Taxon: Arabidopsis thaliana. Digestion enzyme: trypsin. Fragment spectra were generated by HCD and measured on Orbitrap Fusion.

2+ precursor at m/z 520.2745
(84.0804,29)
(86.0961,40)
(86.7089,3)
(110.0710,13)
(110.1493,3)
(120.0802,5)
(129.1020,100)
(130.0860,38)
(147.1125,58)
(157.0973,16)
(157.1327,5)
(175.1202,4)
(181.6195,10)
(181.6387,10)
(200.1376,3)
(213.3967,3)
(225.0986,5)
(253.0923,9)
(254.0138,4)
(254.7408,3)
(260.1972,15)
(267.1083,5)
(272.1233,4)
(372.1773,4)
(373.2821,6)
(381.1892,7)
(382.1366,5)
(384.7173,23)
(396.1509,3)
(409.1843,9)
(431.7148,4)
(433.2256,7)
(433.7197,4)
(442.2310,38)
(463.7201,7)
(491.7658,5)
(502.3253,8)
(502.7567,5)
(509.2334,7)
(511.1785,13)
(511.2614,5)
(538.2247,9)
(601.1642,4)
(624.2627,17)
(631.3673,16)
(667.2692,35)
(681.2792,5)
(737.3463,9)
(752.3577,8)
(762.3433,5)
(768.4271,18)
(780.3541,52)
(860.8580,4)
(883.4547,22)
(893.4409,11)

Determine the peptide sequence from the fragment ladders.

The precursor ion at m/z 520.2745 carries charge 2+, so its neutral mass is 1038.534 Da.

The y ions, taken from the C-terminus, build up from water plus a proton (19.018):
y1 147.1125: +128.0947 = K
y2 260.1972: +113.0847 = L/I
y3 373.2821: +113.0849 = L/I
y4 502.3253: +129.0432 = E
y5 631.3673: +129.0420 = E
y6 768.4271: +137.0598 = H
y7 883.4547: +115.0276 = D
From the last y ion up to MH+: 156.09 = a gap that fits R, or G + V (order open)

b ions read from the N-terminal end; the starting point is a proton (1.007):
b 157.0973: +156.0900 = a gap that fits R, or G + V (order open)
b 272.1233: +115.0260 = D
b 409.1843: +137.0610 = H
b 538.2247: +129.0404 = E
b 667.2692: +129.0445 = E
b 780.3541: +113.0849 = L/I
b 893.4409: +113.0868 = L/I
Whole peptide (MH+, less water) minus the last b ion: 128.09 = K

That gives <156.0900>DHEELLK; these steps do not settle the rest. Each L may be isoleucine.

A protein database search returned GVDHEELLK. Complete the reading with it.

The gap of 156.0900 is GV, calculated 156.090.
The peptide's calculated mass is 1038.535 Da.

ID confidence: 99%
Explained peaks: 84.08 = imm K-NH3, 86.10 = imm L/I, 110.07 = imm H, 129.10 = a2, 130.09 = y1-NH3, 147.11 = y1, 157.10 = b2, 225.10 = DH-CO internal, 253.09 = DH internal, 260.20 = y2, 267.11 = HE internal, 272.12 = b3, 372.18 = EEL internal, 373.28 = y3, 381.19 = a4, 382.14 = DHE internal, 384.72 = y6(2+), 396.15 = HEE internal, 409.18 = b4, 433.23 = y7-H2O(2+), 433.72 = y7-NH3(2+), 442.23 = y7(2+), 491.77 = y8(2+), 502.33 = y4, 509.23 = HEEL internal, 511.18 = DHEE internal, 538.22 = b5, 631.37 = y5, 667.27 = b6, 752.36 = a7, 762.34 = b7-H2O, 768.43 = y6, 780.35 = b7, 883.45 = y7, 893.44 = b8